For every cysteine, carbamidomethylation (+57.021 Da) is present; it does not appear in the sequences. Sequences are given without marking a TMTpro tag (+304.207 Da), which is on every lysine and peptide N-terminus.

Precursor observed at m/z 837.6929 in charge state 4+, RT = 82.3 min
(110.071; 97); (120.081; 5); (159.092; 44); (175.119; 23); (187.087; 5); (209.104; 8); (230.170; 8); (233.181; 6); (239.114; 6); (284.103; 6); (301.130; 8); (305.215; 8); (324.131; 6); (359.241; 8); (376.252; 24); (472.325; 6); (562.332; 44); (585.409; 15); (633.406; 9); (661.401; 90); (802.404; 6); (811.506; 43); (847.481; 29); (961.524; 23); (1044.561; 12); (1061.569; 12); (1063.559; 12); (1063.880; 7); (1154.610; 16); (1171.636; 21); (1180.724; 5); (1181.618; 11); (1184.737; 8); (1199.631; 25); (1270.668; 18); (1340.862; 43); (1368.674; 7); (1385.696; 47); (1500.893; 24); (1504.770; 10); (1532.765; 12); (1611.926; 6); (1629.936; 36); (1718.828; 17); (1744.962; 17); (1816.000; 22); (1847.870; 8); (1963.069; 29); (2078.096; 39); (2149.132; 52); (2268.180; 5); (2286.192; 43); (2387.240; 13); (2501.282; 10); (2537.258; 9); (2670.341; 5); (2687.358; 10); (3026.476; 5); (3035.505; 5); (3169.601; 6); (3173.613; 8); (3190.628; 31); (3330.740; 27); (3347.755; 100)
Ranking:
1. AWVWNTHADFADECPKPELLAIR (0.99)
Modifications: only the fixed ones
Formula: C141[13C]14H233N35[15N]4O41S
Precursor mass error: +0.2 ppm
Bonds covered: 19 of 22
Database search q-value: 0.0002
Fragment ions:
(110.071; 97) = imm H; (120.081; 5) = imm F; (159.092; 44) = imm W; (175.119; 23) = y1; (187.087; 5) = n/a; (209.104; 8) = int. HA; (230.170; 8) = n/a; (233.181; 6) = n/a; (239.114; 6) = int. TH; (284.103; 6) = n/a; (301.130; 8) = int. WN; (305.215; 8) = cleaved tag; (324.131; 6) = int. HAD; (359.241; 8) = y3; (376.252; 24) = b1; (472.325; 6) = y4; (562.332; 44) = b2; (585.409; 15) = y5; (633.406; 9) = a3; (661.401; 90) = b3; (802.404; 6) = b11^2+; (811.506; 43) = y7; (847.481; 29) = b4; (961.524; 23) = b5; (1044.561; 12) = b6-H2O; (1061.569; 12) = n/a; (1063.559; 12) = n/a; (1063.880; 7) = n/a; (1154.610; 16) = n/a; (1171.636; 21) = a7; (1180.724; 5) = n/a; (1181.618; 11) = b7-H2O; (1184.737; 8) = n/a; (1199.631; 25) = b7; (1270.668; 18) = b8; (1340.862; 43) = y9; (1368.674; 7) = b9-NH3; (1385.696; 47) = b9; (1500.893; 24) = y10; (1504.770; 10) = a10; (1532.765; 12) = b10; (1611.926; 6) = y11-H2O; (1629.936; 36) = y11; (1718.828; 17) = b12; (1744.962; 17) = y12; (1816.000; 22) = y13; (1847.870; 8) = b13; (1963.069; 29) = y14; (2078.096; 39) = y15; (2149.132; 52) = y16; (2268.180; 5) = y17-H2O; (2286.192; 43) = y17; (2387.240; 13) = y18; (2501.282; 10) = y19; (2537.258; 9) = b16; (2670.341; 5) = y20-NH3; (2687.358; 10) = y20; (3026.476; 5) = n/a; (3035.505; 5) = n/a; (3169.601; 6) = n/a; (3173.613; 8) = n/a; (3190.628; 31) = n/a; (3330.740; 27) = n/a; (3347.755; 100) = precursor

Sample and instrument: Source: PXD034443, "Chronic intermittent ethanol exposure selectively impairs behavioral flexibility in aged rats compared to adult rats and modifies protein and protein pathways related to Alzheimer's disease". The material is from Rattus norvegicus. The sample: material: hippocampus; time: aged (70 weeks old at start); tmt mix: ethanol gavage and water gavage rats; fraction: 9. The protease used was trypsin. Which instrument? Q Exactive HF.